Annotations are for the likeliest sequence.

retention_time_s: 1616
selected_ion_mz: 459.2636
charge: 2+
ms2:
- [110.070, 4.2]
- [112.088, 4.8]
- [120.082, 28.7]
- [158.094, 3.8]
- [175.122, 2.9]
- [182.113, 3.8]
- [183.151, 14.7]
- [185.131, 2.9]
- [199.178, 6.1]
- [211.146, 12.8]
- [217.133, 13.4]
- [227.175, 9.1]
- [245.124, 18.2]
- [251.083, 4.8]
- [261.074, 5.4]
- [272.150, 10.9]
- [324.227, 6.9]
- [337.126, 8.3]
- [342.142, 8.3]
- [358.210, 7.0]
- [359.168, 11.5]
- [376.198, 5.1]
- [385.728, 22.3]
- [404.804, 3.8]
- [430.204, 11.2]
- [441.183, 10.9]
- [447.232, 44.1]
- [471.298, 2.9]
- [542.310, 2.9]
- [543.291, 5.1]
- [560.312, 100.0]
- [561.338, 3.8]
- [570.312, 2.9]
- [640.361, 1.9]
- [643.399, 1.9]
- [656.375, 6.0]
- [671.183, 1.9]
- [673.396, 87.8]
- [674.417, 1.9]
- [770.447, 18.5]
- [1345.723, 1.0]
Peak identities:
120.08	imm. F
158.09	y1-NH3
175.12	y1
199.18	int. LL-CO
217.13	a2
227.18	int. LL
245.12	b2
272.15	y5-NH3²⁺
324.23	int. PLL
358.21	b3
359.17	y3-NH3
376.20	y3
385.73	y7²⁺
430.20	y4-NH3
447.23	y4
471.30	b4
542.31	y5-H2O
543.29	y5-NH3
560.31	y5
656.38	b6
673.40	y6
770.45	y7
Peptide call: FPLLANSR
Confidence: almost certain
Lower-ranked matches: nothing close
Theoretical neutral mass: 916.5131 Da
Error: -0.4 ppm
Share of listed intensity explained: 81%
Residues the ladder does not order: none

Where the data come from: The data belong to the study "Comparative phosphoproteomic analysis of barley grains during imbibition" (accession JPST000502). The sample: organism: Hordeum vulgare; strain: Golden Promise; material: embryo; extract: phosphopeptide enrichment (HAMMOC, titania). Protease: trypsin. Source instrument: TripleTOF 5600.